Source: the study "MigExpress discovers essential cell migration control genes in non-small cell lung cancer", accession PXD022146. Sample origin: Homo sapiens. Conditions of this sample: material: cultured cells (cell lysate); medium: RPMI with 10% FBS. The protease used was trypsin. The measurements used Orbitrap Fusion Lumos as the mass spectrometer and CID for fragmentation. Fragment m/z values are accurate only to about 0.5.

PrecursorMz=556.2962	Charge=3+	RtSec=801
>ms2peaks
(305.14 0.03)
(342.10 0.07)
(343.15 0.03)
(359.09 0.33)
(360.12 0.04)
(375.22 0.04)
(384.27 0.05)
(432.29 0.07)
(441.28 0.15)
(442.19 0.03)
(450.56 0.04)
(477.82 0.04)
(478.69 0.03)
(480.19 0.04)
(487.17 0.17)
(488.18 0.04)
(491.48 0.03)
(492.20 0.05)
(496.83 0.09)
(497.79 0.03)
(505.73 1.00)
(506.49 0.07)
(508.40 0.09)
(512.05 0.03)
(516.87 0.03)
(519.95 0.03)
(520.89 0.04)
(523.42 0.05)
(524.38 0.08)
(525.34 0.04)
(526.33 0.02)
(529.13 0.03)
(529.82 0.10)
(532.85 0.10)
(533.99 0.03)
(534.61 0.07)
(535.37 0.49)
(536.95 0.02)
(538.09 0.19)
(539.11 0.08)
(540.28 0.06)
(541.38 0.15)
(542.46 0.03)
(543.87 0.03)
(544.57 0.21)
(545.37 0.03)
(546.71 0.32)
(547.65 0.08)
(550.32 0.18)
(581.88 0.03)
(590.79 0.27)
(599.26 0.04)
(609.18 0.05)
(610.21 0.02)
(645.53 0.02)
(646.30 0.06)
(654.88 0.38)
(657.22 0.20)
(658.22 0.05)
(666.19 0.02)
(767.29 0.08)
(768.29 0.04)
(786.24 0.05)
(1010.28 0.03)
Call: [+229.1629]-HLEGTNEVAQPSR
Confidence in the match: 99%
Elemental formula: C67[13C]4H116N21[15N]O24 | Error: +1.8 ppm | Share of listed intensity explained: 57% | Backbone bonds with an ion: 8 of 12 | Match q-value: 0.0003 | Measured neutral mass: 1665.867 Da | Order not shown by the fragments: H1-L2, V8-A9, P11-R13
Fragment assignments:
505.73 b(7)(2+)
654.88 b(10)(2+)
359.09 y(3)
546.71 b(8)-18(2+) or b(8)-17(2+)
590.79 b(9)(2+)
657.22 y(6)
550.32 p-18(3+)
487.17 y(4)
441.28 b(6)(2+)
529.82 y(10)(2+)
496.83 b(7)-18(2+)
767.29 b(5)
658.22 y(6)+i
786.24 y(7)
609.18 b(3)
360.12 y(3)+i
480.19 b(2)
488.18 y(4)+i
768.29 b(5)+i
1010.28 b(7)
610.21 b(3)+i
666.19 b(4)